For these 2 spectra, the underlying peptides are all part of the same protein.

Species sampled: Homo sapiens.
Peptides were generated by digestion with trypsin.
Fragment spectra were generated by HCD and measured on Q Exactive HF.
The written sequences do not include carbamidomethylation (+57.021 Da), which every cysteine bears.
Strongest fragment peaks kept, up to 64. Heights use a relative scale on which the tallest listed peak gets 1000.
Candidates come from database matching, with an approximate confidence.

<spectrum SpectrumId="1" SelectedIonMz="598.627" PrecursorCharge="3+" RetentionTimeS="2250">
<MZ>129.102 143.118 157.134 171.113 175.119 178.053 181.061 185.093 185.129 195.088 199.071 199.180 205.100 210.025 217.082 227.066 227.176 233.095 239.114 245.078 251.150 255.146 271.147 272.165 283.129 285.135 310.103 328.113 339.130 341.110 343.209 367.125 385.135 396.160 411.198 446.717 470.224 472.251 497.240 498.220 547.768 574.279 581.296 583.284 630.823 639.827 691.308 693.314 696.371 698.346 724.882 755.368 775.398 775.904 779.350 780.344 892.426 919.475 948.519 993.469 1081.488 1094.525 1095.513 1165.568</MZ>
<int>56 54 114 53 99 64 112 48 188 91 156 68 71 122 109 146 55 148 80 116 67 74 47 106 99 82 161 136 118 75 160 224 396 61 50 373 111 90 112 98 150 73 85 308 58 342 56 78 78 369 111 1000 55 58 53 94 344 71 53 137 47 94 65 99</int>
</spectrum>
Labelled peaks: 175.119 = y1; 343.209 = y3; 472.251 = y4; 698.346 = y6; 755.368 = y7; 892.426 = y8; 446.717 = y8(2+); 993.469 = y9; 497.240 = y9(2+); 1094.525 = y10; 547.768 = y10(2+); 1165.568 = y11; 583.284 = y11(2+); 639.827 = y12(2+); 696.371 = y13(2+); 724.882 = y14(2+); 775.398 = y15(2+); 245.078 = b2; 255.146 = y2-NH3; 574.279 = y11-H2O(2+); 630.823 = y12-H2O(2+); 227.066 = b2-H2O; 328.113 = b3-H2O; 385.135 = b4-H2O; 498.220 = b5-H2O; 217.082 = a2; 143.118 = int GL-CO; 157.134 = int LA-CO; 171.113 = int GL; 185.129 = int LA; 195.088 = int HG; 199.180 = int LL-CO; 227.176 = int LL; 239.114 = int TH; 411.198 = int ATTH; 775.904 = y15(2+) iso1
Interpretation: EDTGLLATTHGPEEAPR
P(correct): 0.99

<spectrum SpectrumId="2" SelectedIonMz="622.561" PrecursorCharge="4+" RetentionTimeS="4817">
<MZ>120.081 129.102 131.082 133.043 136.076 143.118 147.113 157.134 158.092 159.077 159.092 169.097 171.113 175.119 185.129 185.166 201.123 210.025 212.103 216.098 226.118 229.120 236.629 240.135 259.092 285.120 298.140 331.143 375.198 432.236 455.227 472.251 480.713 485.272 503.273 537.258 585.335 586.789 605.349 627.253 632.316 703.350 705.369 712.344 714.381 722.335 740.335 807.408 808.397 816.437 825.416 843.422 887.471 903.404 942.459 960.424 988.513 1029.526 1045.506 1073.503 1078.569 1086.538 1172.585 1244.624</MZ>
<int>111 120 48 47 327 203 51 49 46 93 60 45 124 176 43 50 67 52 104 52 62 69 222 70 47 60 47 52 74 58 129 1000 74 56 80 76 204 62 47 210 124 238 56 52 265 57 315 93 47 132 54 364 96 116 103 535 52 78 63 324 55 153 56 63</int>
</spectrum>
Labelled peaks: 175.119 = y1; 375.198 = y3; 472.251 = y4; 236.629 = y4(2+); 585.335 = y5; 714.381 = y6; 843.422 = y7; 1029.526 = y9; 1086.538 = y10; 1244.624 = y12; 627.253 = b5; 740.335 = b6; 903.404 = b7; 960.424 = b8; 480.713 = b8(2+); 1073.503 = b9; 537.258 = b9(2+); 1172.585 = b10; 586.789 = b10(2+); 158.092 = y1-NH3; 455.227 = y4-NH3; 825.416 = y7-H2O; 722.335 = b6-H2O; 712.344 = a6; 1045.506 = a9; 131.082 = int AS-CO; 159.077 = int AS; 169.097 = int PA; 201.123 = int SL; 216.098 = int SAG; 229.120 = int VE; 259.092 = int EE; 298.140 = int PAE; 133.043 = Imm-C(cam); 136.076 = Imm-Y
Interpretation: HSLCELYGIVASAGSVEELPAER
P(correct): 0.99
Apparently also in the isolation window: AVCMLSNTTAIAEAWAR [z=3] - 171.113 = b2; 331.143 = b3; 432.236 = y3; 503.273 = y4; 632.316 = y5; 703.350 = y6; 816.437 = y7; 887.471 = y8

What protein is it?
Perilipin-4 (PLIN4, Q96Q06).

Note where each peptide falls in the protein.
EDTGLLATTHGPEEAPR (1132-1148), HSLCELYGIVASAGSVEELPAER (1307-1329).

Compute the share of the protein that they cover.
3% (40 of 1371 residues).